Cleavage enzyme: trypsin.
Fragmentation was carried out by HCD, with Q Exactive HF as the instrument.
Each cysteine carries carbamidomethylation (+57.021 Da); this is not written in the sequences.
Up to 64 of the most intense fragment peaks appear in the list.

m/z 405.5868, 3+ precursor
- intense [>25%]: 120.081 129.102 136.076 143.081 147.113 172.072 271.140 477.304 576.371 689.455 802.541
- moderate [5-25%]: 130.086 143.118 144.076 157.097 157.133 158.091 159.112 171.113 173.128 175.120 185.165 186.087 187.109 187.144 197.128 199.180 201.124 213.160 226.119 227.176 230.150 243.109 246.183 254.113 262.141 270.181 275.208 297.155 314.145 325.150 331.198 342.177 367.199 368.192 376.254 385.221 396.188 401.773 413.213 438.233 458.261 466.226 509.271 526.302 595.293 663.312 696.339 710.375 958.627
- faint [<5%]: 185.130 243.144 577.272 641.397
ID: AANGVILVTTKK - near certain, 99%
Chemical formula: C54H99N15O16 | Calculated monoisotopic mass: 1213.7394 Da | Precursor mass error: -0.7 ppm | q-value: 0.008 | Measured neutral mass: 1213.739 Da
Fragment matches: y(1)-H2O at 129.102, y(1)-NH3 at 130.086, b(2) at 143.081, y(1) at 147.113, y(4)-H2O++ at 230.150, internal ANG at 243.109, internal GVI at 270.181, internal NGV at 271.140, y(2) at 275.208, b(4) at 314.145, internal TTK at 331.198, internal ANGV at 342.177, y(3) at 376.254, a(5) at 385.221, b(5)-NH3 at 396.188, y(7)++ at 401.773, b(5) at 413.213, y(4) at 477.304, b(6)-NH3 at 509.271, b(6) at 526.302, y(5) at 576.371, y(6) at 689.455, y(7) at 802.541, y(9) at 958.627